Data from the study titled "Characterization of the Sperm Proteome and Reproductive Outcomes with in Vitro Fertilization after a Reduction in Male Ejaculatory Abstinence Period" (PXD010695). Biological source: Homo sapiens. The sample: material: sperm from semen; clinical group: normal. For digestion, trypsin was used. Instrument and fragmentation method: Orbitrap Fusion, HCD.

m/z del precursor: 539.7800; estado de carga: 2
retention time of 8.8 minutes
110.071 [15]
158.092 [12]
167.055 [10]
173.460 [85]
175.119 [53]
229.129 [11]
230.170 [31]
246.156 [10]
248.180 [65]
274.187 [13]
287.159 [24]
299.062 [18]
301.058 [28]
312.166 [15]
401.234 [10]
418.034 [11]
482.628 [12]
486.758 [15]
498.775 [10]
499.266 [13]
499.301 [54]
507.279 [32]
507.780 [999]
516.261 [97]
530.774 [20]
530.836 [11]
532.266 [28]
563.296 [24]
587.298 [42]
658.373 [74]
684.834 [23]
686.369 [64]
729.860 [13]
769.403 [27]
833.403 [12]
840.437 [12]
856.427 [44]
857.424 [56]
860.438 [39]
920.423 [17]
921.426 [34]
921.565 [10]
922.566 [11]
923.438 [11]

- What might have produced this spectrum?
  (tmt)-GNDAVM(ox)AR (confidence 99%)

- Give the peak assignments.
  175.119 y1
246.156 y2
563.296 y5
401.234 b2
516.261 b3
587.298 b4
686.369 b5
833.403 b6
158.092 y1-NH3
229.129 y2-NH3
499.301 y5-CH4SO
769.403 b6-CH4SO
840.437 b7-CH4SO
658.373 a5
507.780 prec-CH4SO^2
530.774 prec-H2O^2
230.170 intact tag

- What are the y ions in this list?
  y1, y2 and y5.